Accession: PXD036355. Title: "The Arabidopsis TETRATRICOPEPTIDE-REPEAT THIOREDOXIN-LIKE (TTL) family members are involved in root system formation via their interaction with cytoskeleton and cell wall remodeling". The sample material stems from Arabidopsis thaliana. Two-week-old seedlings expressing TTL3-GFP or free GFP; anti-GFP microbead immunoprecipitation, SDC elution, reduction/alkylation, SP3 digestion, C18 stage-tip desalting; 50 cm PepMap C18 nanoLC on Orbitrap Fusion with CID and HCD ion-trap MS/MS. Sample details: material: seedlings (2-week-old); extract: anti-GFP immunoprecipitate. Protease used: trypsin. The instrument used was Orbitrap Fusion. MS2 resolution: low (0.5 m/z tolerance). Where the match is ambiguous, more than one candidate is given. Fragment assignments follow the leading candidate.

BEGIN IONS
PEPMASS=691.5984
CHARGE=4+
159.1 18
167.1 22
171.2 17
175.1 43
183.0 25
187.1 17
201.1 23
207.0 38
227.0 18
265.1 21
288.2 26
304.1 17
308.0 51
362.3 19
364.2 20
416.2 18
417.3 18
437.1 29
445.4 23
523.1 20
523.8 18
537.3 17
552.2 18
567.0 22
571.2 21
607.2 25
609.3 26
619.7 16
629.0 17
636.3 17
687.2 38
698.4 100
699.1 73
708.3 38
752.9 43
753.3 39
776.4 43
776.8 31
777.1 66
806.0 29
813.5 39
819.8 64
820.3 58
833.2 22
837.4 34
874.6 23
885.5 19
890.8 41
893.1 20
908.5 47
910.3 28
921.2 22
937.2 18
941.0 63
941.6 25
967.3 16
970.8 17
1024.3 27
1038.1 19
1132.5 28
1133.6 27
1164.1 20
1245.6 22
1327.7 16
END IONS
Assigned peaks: 175.1: y1+; 708.3: y6+; 837.4: y7+; 908.5: y8+; 1132.5: y10+; 567.0: y10++; 1245.6: y11+; 890.8: y15++; 941.0: y16++; 698.4: y18+++; 752.9: y19+++; 1164.1: y20++; 776.4: y20+++; 819.8: y21+++; 893.1: y23+++; 308.0: b3+; 437.1: b4+; 1038.1: y18-H2O++; 687.2: precursor-H2O++++
Candidate: SGYEAYLVTH[Carbamidomethyl]NLLISHAEAVEAYR
Certainty: fair
Could also be: -
Precursor neutral mass: 2762.364 Da